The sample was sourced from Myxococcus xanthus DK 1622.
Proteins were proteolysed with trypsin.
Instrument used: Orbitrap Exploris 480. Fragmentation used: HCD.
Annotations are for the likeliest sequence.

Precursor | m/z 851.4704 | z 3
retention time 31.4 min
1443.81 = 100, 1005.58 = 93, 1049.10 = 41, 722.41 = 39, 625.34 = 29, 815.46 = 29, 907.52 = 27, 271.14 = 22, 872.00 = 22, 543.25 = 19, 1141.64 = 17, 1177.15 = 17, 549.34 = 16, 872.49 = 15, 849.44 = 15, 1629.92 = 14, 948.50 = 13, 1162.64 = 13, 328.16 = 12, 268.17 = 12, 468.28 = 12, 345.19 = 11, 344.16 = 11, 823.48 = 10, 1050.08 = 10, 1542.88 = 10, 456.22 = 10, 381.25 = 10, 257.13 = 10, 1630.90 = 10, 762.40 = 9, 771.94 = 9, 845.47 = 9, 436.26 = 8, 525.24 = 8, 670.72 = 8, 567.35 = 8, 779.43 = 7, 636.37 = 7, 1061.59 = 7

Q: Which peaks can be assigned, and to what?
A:
ion	m/z
y5+	625.34
y6+	762.40
y7+	849.44
y8+	948.50
y9+	1061.59
y10+	1162.64
y13+	1443.81
y13++	722.41
y14+	1542.88
y14++	771.94
y15+	1629.92
y15++	815.46
y16++	872.00
y17++	907.52
y19++	1005.58
y20++	1049.10
y22++	1141.64
y23++	1177.15
b3+	271.14
b4+	328.16
b5+	456.22
b6+	543.25
b6-H2O+	525.24
prec-H2O+++	845.47
internal QAG	257.13
internal PVA	268.17
internal AGQS	344.16
internal PVAL	381.25
internal PVALS	468.28
internal PVALSV	567.35

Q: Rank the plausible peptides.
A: AQAGQSPVALSVPALTIVSHPQPQR, probability 99%

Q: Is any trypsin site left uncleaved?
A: Missed cleavages: none.